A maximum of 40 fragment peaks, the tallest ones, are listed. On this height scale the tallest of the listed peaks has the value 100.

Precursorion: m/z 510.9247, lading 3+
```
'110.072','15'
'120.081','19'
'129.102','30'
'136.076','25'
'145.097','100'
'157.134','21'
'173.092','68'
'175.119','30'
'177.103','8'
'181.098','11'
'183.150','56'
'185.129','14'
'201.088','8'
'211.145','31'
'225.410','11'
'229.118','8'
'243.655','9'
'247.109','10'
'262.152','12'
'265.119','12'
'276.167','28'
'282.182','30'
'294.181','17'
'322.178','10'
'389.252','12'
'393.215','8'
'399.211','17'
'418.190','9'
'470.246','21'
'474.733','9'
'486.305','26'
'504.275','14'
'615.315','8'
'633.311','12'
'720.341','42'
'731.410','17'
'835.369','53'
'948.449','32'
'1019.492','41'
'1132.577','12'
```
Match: TAEPLALDSYAHSR, probability 99%
PTMs: none
Elemental formula: C66H103N19O23
Calculated mass: 1529.7474 Da
Precursor mass error: +3.2 ppm
Explained intensity: 74%
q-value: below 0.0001
Source protein: sulfate adenylyltransferase (OGH68_29610, A0ABY6IEA2)
Species: Streptomyces peucetius
Residues the ladder does not order: T1-A2
Matched peaks: a2 at 145.10 | b2 at 173.09 | internal-PL-CO at 183.15 | y7 at 835.37 | y6 at 720.34 | y9 at 1019.49 | y8 at 948.45 | internal-PL at 211.15 | internal-PLA at 282.18 | y1 at 175.12 | imm Y at 136.08 | internal-LA-CO at 157.13 | y4 at 470.25 | y3 at 399.21 | imm H at 110.07 | internal-LA at 185.13 | y10 at 1132.58 | y2 at 262.15 | y5 at 633.31 | y8++ at 474.73 | y7++ at 418.19 | internal-LD at 229.12 | y11++ at 615.32 | internal-AE at 201.09

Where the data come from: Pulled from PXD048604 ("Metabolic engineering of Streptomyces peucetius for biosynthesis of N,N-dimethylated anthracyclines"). organism=Streptomyces peucetius subsp. caesius. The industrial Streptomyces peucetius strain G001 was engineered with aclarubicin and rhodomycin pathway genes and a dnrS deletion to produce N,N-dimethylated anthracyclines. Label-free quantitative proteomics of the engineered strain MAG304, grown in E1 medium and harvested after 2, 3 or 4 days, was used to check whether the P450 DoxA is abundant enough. The peptides result from digestion with trypsin. Fragmentation by HCD; spectra measured on Q Exactive HF.